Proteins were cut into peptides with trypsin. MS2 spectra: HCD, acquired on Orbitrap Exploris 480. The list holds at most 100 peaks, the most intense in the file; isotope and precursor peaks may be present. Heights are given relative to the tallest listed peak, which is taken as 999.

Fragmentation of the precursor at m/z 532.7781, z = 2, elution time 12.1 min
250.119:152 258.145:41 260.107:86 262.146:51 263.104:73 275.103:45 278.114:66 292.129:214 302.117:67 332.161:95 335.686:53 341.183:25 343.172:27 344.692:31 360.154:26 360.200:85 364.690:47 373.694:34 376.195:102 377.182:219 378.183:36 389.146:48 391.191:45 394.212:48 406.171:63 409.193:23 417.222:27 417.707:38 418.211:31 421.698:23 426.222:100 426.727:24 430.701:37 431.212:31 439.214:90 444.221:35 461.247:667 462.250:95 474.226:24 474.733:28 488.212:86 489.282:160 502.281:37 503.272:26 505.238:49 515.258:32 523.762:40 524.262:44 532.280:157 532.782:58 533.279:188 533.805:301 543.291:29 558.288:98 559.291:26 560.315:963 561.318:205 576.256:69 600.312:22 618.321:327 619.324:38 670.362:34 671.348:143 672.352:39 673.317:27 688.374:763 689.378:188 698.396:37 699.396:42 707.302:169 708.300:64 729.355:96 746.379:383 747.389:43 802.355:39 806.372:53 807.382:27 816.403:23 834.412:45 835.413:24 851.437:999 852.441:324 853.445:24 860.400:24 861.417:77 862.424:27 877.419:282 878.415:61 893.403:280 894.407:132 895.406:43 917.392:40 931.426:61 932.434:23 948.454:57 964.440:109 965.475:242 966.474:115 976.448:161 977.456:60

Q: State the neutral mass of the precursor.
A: The m/z less the proton mass (1.00728), all multiplied by 2, is 1063.542 Da.

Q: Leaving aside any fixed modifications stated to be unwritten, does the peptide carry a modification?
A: No, none.

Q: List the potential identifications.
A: VNYQVTNAR 99%

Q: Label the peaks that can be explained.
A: 250.119 NY-CO internal, 278.114 NY internal, 292.129 YQ internal, 335.686 y6-H2O 2+, 343.172 y3-NH3, 344.692 y6 2+, 360.154 b3-NH3, 360.200 y3, 377.182 b3, 378.183 b3 isotope, 406.171 NYQ internal, 417.707 y7-NH3 2+, 418.211 y7-NH3 2+ isotope, 426.222 y7 2+, 426.727 y7 2+ isotope, 444.221 y4-NH3, 461.247 y4, 462.250 y4 isotope, 474.733 y8-NH3 2+, 488.212 b4-NH3, 505.238 b4, 524.262 prec-NH3 2+, 543.291 y5-NH3, 560.315 y5, 561.318 y5 isotope, 670.362 y6-H2O, 671.348 y6-NH3, 672.352 y6-NH3 isotope, 688.374 y6, 689.378 y6 isotope, 834.412 y7-NH3, 835.413 y7-NH3 isotope, 851.437 y7, 852.441 y7 isotope, 853.445 y7 2nd isotope, 948.454 y8-NH3, 965.475 y8, 966.474 y8 isotope
Looks chimeric with: VASVMNAEDK (2+), giving 258.145 b3, 707.302 y6, 806.372 y7, 893.403 y8, 964.440 y9